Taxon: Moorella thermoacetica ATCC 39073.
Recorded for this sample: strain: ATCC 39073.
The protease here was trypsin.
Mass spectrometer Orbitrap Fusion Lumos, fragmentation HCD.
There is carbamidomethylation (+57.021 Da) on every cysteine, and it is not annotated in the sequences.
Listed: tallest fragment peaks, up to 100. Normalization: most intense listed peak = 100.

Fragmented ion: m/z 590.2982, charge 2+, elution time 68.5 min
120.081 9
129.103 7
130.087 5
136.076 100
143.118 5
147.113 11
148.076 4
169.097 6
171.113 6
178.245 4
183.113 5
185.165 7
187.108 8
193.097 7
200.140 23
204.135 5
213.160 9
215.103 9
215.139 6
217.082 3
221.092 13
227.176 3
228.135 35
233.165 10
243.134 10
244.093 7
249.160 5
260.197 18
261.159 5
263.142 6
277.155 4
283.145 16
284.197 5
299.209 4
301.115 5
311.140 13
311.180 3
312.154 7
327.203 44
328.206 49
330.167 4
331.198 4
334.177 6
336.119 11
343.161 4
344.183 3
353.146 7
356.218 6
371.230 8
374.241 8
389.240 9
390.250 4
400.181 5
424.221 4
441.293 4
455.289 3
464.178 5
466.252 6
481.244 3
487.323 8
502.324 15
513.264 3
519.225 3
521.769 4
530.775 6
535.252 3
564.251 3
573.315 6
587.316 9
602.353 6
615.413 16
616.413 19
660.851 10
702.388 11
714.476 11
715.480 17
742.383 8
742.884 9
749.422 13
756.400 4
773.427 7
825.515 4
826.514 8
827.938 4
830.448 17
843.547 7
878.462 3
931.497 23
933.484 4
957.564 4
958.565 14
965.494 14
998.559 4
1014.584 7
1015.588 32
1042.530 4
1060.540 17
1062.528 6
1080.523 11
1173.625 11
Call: VDSEFDLGLGK
Assignment confidence: 0.90
Modified residues: none
Formula: C52H82N12O19
Explained intensity: 13%
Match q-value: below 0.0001
Fragment ions: y1 +K at 147.113, y2 +G at 204.135, y4 +GL at 374.241, y5 +L at 487.323, y6 +D at 602.353, y7 +F at 749.422, y8 +E at 878.462, y9 +S at 965.494, y10 +D at 1080.523, b2 +VD at 215.103, y1-H2O at 129.103, y1-NH3 at 130.087, y3-H2O at 299.209, a2 at 187.108, imm(F) at 120.081
Further peaks fit a co-eluting peptide: YGDQVILELK, charge 2, m/z 589.33; its peaks: b2 at 221.092, y2 at 260.197, b3 at 336.119, y3 at 389.240, b4 at 464.178, y4 at 502.324, y5 at 615.413, y6 at 714.476, y8 at 957.564, y9 at 1014.584